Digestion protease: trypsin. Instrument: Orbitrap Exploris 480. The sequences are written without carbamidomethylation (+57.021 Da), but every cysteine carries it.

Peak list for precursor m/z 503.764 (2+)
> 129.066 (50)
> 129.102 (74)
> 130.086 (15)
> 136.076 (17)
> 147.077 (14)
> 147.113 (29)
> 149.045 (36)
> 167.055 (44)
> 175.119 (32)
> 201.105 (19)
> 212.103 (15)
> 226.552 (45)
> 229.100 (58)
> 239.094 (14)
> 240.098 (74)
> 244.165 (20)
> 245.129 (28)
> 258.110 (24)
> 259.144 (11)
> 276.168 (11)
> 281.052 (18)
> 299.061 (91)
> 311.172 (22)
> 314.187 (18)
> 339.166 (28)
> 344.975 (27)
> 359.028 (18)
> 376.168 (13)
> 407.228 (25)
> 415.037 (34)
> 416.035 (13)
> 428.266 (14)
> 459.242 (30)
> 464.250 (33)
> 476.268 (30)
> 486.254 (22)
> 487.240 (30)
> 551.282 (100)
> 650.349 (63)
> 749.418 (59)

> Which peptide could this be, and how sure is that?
{"EQVVSGPYK": 0.99}

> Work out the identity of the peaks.
- y1-H2O, 129.102
- y1-NH3, 130.086
- imm. Y, 136.076
- y1, 147.113
- b2-H2O, 240.098
- b2, 258.110
- b3-H2O, 339.166
- y3, 407.228
- y4, 464.250
- y5, 551.282
- y6, 650.349
- y7, 749.418

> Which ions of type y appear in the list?
y1, y3, y4, y5, y6 and y7.

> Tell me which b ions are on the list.
b2.

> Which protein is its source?
ABC-type dipeptide transport system, periplasmic component (Ferpe_0409, H9UAK6), residues 190 to 198.

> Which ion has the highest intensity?
The peak at m/z 551.282 is assigned to y5, which represents the last 5 residues (SGPYK), charge 1+.